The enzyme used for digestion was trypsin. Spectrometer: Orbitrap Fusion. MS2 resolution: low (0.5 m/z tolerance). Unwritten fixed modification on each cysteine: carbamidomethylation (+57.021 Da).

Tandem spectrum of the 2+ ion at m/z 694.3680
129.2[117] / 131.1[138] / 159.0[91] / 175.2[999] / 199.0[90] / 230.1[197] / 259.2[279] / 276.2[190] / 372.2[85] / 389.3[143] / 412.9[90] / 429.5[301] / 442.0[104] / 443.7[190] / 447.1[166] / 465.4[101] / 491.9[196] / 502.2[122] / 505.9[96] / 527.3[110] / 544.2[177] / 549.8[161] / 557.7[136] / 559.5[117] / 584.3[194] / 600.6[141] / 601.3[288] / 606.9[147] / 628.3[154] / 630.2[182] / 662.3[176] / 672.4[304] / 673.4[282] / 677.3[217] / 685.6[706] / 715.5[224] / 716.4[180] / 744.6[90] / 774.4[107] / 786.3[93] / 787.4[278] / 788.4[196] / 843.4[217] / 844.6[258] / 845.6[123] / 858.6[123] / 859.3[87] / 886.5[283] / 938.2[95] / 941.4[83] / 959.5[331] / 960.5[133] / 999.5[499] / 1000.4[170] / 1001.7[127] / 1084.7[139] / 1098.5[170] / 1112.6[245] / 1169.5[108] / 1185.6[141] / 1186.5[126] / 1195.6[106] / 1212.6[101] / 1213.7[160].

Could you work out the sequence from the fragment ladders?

The precursor ion at m/z 694.3680 carries charge 2+, so its neutral mass is 1386.721 Da.

Take water plus a proton (19.018) as the start and read the y series from the C-terminus:
y1 175.2: +156.2 = R
y2 276.2: +101.0 = T
y3 389.3: +113.1 = L/I
y5 601.3: +212.0 = a mass that would fit D + P, or L/I + V
y6 715.5: +114.2 = N
y7 844.6: +129.1 = E
y8 959.5: +114.9 = D
From the end of the y ladder to the whole peptide (MH+): 428.2 = a gap that this step does not resolve

b series, N-terminal end first, starting from the mass of a proton (1.007):
b2 159.0: +158.0 = a mass that would fit A + S, or G + T
b? 544.2: +385.2 = a gap that this step does not resolve
b? 787.4: +243.2 = a mass that would fit D + K/Q, or E + N, or G + W, or R + S
b? 886.5: +99.1 = V
b? 999.5: +113.0 = L/I
b? 1112.6: +113.1 = L/I
b? 1213.7: +101.1 = T
Subtracting water and the last b ion from MH+: 156.0 = R

Across the two ladders, b 159.0 to the complement of y 959.5: 270.2 = a mass that would fit N + R

Reading, N- to C-terminus: {158.0}{270.2}DENVLLTR (unresolved stretches are given as masses). L is written for L/I.

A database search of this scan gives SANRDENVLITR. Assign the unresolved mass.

158.0 Da is SA, whose residues add up to 158.069.
270.2 Da is NR, whose residues add up to 270.144.
Whole peptide: calculated 1386.722 Da, measured 1386.721.

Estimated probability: 99%
Assignments: 175.2 [y1], 685.6 [prec-H2O²⁺], 999.5 [b9], 959.5 [y8], 601.3 [y5], 886.5 [b8], 259.2 [y2-NH3], 787.4 [b7], 844.6 [y7], 1112.6 [b10], 715.5 [y6], 276.2 [y2], 544.2 [b5], 1000.4 [b9+i], 1213.7 [b11], 389.3 [y3], 1084.7 [a10], 131.1 [a2], 960.5 [y8+i], 845.6 [y7+i], 527.3 [b5-NH3], 1195.6 [b11-H2O], 159.0 [b2]